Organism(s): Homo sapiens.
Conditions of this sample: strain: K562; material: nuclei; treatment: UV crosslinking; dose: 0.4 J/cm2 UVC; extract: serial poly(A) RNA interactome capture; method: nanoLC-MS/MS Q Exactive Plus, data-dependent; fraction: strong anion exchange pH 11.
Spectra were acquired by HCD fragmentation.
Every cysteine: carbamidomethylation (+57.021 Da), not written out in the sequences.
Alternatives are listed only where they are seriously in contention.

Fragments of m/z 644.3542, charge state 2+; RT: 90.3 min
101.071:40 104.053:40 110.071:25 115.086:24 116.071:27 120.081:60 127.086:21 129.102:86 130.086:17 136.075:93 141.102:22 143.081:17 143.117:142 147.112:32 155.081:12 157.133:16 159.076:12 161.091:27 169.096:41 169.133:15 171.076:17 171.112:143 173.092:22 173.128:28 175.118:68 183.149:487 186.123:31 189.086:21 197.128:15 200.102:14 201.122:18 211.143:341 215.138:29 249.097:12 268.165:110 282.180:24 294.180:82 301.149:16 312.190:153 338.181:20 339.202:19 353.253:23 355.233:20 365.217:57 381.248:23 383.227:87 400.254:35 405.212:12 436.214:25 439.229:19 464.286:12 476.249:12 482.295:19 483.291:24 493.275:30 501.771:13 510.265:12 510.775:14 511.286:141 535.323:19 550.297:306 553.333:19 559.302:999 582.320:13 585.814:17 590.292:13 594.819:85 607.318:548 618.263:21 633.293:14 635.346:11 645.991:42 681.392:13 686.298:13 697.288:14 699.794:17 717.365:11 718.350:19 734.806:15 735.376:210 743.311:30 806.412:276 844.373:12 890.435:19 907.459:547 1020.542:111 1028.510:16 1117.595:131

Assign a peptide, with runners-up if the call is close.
{"VAPLTAQPATYR": "confident, 99%"}

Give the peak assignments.
y10++ 559.302, y5 607.318, y8 907.459, internal PL-CO 183.149, internal PL 211.143, y10-H2O++ 550.297, y7 806.412, y6 735.376, internal PLT 312.190, b2 171.112, a2 143.117, internal PLTAQ 511.286, y10 1117.595, y9 1020.542, b3 268.165, imm. Y 136.075, internal APLT 383.227, y11++ 594.819, internal PLT-H2O 294.180, y1 175.118, internal AP 169.096, imm. Q 101.071, internal LT 215.138, internal APL 282.180, a4 353.253, b4 381.248, internal AP-CO 141.102, internal TA 173.092, y2 338.181, y3 439.229, y8-NH3 890.435, b5 482.295, y6-NH3 718.350, b6 553.333, b6-H2O 535.323, y11-H2O++ 585.814, internal TAQ 301.149, internal LT-H2O 197.128, internal AQ 200.102, y9++ 510.775, y9-H2O++ 501.771, b7 681.392, y5-NH3 590.292, internal TA-H2O 155.081, y4 510.265, b5-H2O 464.286, y6-H2O 717.365, precursor-H2O++ 635.346

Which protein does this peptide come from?
RNA-binding protein 14 (RBM14, Q96PK6), residues 227 to 238.